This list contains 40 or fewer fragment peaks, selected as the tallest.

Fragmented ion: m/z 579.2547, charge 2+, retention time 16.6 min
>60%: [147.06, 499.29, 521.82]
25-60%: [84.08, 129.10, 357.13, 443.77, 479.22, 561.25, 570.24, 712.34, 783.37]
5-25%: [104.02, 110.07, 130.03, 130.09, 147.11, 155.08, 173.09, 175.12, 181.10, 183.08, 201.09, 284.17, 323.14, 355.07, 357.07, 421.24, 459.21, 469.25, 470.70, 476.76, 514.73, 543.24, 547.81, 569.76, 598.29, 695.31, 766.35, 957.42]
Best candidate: EAC(+71.04)ANENAHK (0.90)
Modifications: propionamide on C3
Chemical formula: C45H72N16O18S
Precursor mass error: +1.5 ppm
Intensity explained: 49%
Cleavages seen: 8 of 9
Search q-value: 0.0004
Protein's organism: Homo sapiens
Observed mass: 1156.495 Da
Matched peaks: imm K-NH3 84.08, imm H 110.07, y1-H2O+ 129.10, y1-NH3+ 130.09, y1+ 147.11, a2+ 173.09, b2-H2O+ 183.08, b2+ 201.09, y2+ 284.17, b3-H2O+ 357.13, y4+ 469.25, y8-NH3++ 470.70, y8++ 479.22, y9++ 514.73, p-H2O++ 570.24, y5+ 598.29, y6-NH3+ 695.31, y6+ 712.34, y7-NH3+ 766.35, y7+ 783.37, y8+ 957.42

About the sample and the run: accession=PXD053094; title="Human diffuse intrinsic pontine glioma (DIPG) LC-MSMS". Taxonomy: Homo sapiens. Protease used: trypsin. Spectra were acquired by HCD fragmentation; the instrument was Q Exactive HF.